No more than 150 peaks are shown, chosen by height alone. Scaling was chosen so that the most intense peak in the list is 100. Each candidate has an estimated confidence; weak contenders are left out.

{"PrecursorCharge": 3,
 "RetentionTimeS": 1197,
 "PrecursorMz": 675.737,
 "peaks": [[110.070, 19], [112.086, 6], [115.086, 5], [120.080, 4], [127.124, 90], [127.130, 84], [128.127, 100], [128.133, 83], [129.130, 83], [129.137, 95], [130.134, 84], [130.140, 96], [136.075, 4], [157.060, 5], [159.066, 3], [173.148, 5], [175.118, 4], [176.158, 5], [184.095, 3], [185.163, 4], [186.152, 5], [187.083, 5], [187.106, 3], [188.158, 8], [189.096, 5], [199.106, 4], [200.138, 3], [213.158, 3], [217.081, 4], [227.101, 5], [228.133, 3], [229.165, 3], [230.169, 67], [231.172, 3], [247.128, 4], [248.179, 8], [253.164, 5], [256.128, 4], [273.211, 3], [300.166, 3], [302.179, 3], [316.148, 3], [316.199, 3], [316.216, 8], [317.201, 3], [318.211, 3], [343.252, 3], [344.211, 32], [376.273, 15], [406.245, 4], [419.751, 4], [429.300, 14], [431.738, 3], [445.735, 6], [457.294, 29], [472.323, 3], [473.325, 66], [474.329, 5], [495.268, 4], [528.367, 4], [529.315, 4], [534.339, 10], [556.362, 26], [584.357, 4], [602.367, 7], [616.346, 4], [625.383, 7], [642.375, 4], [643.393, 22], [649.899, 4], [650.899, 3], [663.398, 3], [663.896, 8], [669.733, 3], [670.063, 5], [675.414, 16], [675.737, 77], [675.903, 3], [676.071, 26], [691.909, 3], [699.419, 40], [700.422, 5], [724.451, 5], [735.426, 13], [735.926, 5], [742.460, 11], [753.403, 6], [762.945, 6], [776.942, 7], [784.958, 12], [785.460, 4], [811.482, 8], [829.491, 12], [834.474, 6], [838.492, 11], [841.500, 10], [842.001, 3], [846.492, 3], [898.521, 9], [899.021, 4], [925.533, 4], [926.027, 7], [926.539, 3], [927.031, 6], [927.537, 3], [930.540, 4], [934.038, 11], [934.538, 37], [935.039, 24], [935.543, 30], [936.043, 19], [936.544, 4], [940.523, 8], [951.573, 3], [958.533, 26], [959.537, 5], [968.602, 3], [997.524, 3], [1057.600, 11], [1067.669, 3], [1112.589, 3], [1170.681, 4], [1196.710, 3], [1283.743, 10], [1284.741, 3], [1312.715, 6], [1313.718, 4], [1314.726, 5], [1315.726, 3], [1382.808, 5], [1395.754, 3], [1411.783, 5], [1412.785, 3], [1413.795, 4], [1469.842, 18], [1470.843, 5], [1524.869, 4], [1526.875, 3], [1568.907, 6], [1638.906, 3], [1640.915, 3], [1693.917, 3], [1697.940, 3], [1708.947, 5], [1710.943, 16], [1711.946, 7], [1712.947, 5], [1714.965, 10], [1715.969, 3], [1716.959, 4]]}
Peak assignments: 112.086 (imm. R-NH3) | 127.124 (tag reporter) | 127.130 (tag reporter) | 128.127 (tag reporter) | 128.133 (tag reporter) | 129.130 (tag reporter) | 129.137 (tag reporter) | 130.134 (tag reporter) | 130.140 (tag reporter) | 185.163 (int LV-CO) | 187.106 (int VS) | 199.106 (int PE-CO) | 213.158 (int LV) | 217.081 (int SE) | 227.101 (int PE) | 230.169 (intact tag) | 231.172 (intact tag iso1) | 316.148 (int VSE) | 316.216 (a1) | 344.211 (b1) | 376.273 (y1) | 419.751 (y5-NH3^2) | 429.300 (a2) | 457.294 (b2) | 473.325 (y2) | 474.329 (y2 iso1) | 528.367 (a3) | 534.339 (y7^2) | 556.362 (b3) | 584.357 (y3-H2O) | 602.367 (y3) | 625.383 (b4-H2O) | 642.375 (y9^2) | 643.393 (b4) | 663.896 (b10^2) | 669.733 (p-H2O^3) | 670.063 (p-NH3^3) | 675.737 (p^3) | 676.071 (p^3 iso1) | 691.909 (y10^2) | 699.419 (y4) | 700.422 (y4 iso1) | 724.451 (b5-H2O) | 735.426 (y11^2) | 735.926 (y11^2 iso1) | 742.460 (b5) | 776.942 (b12^2) | 784.958 (y12^2) | 785.460 (y12^2 iso1) | 811.482 (b6-H2O) | 829.491 (b6) | 838.492 (y5-NH3) | 841.500 (y13^2) | 842.001 (y13^2 iso1) | 930.540 (a7) | 940.523 (b7-H2O) | 951.573 (y6-NH3) | 958.533 (b7) | 959.537 (b7 iso1) | 968.602 (y6) | 1057.600 (b8) | 1067.669 (y7) | 1170.681 (b9) | 1196.710 (y8) | 1283.743 (y9) | 1284.741 (y9 iso1) | 1382.808 (y10) | 1469.842 (y11) | 1470.843 (y11 iso1) | 1568.907 (y12)
Peptide: (+229.16)-NLVSVSEVLRPEPK(+229.16)
How sure: 99%
Elemental formula: C85[13C]8H159N21[15N]2O26
Theoretical neutral mass: 2024.2036 Da
Matched intensity: 75%
Cleavages seen: 13 of 13

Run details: Digestion of the proteins employed trypsin. Fragment ions were generated by HCD.